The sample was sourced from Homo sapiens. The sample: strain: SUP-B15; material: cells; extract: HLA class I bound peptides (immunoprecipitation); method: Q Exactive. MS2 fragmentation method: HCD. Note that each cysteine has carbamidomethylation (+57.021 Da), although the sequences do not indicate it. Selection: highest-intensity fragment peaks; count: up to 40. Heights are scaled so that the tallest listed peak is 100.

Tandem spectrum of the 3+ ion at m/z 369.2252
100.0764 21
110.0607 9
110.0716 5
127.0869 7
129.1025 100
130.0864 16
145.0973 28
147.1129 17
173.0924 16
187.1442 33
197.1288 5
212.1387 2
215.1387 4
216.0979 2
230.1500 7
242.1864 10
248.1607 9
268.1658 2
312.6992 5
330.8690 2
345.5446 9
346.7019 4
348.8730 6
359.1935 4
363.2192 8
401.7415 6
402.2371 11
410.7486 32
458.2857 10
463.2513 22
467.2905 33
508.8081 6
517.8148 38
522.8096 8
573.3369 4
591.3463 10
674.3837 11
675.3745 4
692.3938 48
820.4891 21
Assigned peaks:
m/z 147.1129: y1 +K
m/z 248.1607: y2 +T
m/z 463.2513: y4 +SQ
m/z 591.3463: y5 +K
m/z 692.3938: y6 +T
m/z 346.7019: y6^2
m/z 820.4891: y7 +K
m/z 410.7486: y7^2
m/z 467.2905: y8^2 +L
m/z 517.8148: y9^2 +T
m/z 345.5446: y9^3
m/z 173.0924: b2 +AT
m/z 129.1025: y1-H2O
m/z 130.0864: y1-NH3
m/z 230.1500: y2-H2O
m/z 359.1935: y3-NH3
m/z 573.3369: y5-H2O
m/z 674.3837: y6-H2O
m/z 675.3745: y6-NH3
m/z 401.7415: y7-H2O^2
m/z 402.2371: y7-NH3^2
m/z 458.2857: y8-H2O^2
m/z 508.8081: y9-H2O^2
m/z 268.1658: b3-H2O
m/z 145.0973: a2
m/z 363.2192: parent-H2O^3
m/z 187.1442: internal TL-CO
m/z 197.1288: internal TL-H2O
m/z 215.1387: internal TL
m/z 216.0979: internal SQ
m/z 242.1864: internal LK
Ranked matches: {"ATLKTKSQTK": "99%"}
Modifications: none
Calculated mass: 1104.6503 Da
Mass error: +3.2 ppm
Matched intensity: 89%
From protein: Phosphatidylinositol 3,4,5-trisphosphate 5-phosphatase 1 (INPP5D, Q92835)
Location: 738-747
Organism: Homo sapiens
Neutral mass: 1104.654 Da
Order not fixed by the main ion series: S7-Q8